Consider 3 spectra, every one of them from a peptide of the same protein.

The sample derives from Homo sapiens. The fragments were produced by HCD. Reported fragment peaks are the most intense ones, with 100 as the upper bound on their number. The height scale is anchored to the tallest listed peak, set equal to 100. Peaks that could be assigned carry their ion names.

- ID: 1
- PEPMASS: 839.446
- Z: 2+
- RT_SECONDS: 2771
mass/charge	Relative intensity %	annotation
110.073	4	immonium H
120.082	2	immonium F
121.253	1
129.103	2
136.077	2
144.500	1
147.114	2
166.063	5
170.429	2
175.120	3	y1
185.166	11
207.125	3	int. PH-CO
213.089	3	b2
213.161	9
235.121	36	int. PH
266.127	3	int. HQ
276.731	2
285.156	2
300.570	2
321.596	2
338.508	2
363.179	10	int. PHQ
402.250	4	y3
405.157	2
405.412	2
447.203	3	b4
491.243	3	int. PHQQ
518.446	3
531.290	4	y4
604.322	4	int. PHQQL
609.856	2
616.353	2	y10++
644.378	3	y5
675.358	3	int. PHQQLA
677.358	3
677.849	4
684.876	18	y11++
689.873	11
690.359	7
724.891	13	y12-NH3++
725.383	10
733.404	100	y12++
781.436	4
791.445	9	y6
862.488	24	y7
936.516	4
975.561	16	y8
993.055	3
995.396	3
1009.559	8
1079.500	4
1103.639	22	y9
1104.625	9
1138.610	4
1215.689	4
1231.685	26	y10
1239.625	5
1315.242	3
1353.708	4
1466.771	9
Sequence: PDPHQQLAFLEINR
Match probability: 0.99

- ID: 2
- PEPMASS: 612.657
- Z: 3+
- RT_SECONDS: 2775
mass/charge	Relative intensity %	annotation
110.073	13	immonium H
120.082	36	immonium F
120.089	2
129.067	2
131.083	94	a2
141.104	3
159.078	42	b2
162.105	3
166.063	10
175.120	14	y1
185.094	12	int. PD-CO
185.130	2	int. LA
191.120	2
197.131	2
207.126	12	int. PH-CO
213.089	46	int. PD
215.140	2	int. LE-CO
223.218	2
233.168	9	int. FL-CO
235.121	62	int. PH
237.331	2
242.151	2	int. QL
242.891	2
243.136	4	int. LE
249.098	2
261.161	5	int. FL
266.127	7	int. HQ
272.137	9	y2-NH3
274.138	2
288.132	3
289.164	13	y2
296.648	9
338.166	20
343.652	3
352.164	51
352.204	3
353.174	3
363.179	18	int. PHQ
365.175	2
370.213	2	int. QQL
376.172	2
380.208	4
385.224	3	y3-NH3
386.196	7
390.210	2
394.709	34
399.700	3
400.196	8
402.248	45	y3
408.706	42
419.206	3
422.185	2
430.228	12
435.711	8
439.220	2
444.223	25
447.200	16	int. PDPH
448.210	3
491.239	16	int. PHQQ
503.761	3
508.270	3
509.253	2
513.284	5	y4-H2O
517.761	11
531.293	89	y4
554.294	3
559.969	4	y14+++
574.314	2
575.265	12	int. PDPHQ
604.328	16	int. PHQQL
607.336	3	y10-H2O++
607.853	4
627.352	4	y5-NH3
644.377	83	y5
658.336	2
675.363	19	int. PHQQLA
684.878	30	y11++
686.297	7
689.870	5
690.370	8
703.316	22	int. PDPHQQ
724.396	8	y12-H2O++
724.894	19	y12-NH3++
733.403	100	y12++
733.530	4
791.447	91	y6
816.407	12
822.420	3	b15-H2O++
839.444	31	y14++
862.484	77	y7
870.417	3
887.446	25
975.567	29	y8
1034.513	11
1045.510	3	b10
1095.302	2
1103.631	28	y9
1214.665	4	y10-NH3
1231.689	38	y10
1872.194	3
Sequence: SAPDPHQQLAFLEINR
Match probability: 0.99

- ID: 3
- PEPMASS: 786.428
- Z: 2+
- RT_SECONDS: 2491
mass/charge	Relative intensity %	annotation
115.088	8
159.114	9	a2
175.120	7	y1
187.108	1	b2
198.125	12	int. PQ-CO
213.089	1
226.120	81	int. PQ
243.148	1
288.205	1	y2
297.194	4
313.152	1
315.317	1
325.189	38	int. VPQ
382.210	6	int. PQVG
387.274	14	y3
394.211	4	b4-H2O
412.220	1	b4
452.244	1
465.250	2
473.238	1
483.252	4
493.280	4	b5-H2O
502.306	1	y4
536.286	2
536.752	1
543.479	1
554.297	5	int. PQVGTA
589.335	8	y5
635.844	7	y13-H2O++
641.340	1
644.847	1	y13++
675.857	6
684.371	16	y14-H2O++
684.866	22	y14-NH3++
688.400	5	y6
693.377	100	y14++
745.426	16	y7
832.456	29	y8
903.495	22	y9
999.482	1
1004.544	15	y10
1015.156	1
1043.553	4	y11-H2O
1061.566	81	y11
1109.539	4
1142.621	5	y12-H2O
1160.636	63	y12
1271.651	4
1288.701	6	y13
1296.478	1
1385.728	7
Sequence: SVPQVGTASGVSDVLR
Match probability: 0.99

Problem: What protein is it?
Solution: EP300-interacting inhibitor of differentiation 2B (EID2B, Q96D98).

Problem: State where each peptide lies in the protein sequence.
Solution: SVPQVGTASGVSDVLR (18-33), SAPDPHQQLAFLEINR (77-92), PDPHQQLAFLEINR (79-92).

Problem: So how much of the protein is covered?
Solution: Of 161 residues, they cover 32 (20%).